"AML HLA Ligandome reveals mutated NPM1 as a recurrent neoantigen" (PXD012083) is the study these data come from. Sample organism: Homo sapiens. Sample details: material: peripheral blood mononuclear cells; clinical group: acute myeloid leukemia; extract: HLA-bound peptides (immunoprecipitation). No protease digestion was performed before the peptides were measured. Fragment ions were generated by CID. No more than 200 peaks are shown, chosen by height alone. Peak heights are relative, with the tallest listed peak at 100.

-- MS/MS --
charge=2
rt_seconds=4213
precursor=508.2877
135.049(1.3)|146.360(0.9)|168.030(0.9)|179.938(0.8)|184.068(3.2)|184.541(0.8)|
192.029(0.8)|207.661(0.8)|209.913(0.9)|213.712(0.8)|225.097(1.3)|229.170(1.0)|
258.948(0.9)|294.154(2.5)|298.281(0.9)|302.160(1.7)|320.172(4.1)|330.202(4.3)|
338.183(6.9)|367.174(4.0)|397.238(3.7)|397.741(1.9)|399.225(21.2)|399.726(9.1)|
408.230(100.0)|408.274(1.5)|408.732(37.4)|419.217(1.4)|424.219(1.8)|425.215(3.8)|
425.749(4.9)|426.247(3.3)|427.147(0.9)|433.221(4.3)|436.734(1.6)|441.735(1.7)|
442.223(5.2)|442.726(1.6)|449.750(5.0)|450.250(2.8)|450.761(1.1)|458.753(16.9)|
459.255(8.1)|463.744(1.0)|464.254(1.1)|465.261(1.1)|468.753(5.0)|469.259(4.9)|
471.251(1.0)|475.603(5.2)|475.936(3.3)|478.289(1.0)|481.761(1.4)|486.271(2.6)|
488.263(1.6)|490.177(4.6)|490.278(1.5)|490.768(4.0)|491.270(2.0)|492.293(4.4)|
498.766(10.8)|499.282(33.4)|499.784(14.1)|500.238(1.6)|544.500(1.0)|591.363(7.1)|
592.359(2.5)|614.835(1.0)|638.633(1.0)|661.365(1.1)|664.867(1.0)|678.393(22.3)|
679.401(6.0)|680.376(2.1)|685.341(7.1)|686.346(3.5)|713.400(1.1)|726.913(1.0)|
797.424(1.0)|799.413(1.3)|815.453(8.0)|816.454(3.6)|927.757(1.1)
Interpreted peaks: 492.293 y(4), 591.363 y(5), 678.393 y(6), 815.453 y(7), 408.230 y(7)^2, 458.753 y(8)^2, 338.183 b(3), 425.215 b(4), 397.238 b(7)^2, 425.749 b(8)^2, 661.365 y(6)-NH3, 399.225 y(7)-H2O^2, 449.750 y(8)-H2O^2, 320.172 b(3)-H2O, 499.282 p-H2O^2, 225.097 int(HS), 397.741 b(7)^2+i, 399.726 y(7)-H2O^2+i, 408.732 y(7)^2+i, 426.247 b(8)^2+i, 450.250 y(8)-H2O^2+i, 459.255 y(8)^2+i, 499.784 p-H2O^2+i, 679.401 y(6)+i, 816.454 y(7)+i
Likeliest peptide: VTHSVRIGF, probability 99%
Elemental formula: C46H74N14O12 | Matched intensity: 72% | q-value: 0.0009 | Observed mass: 1014.561 Da | Residues the ladder does not order: R6-I7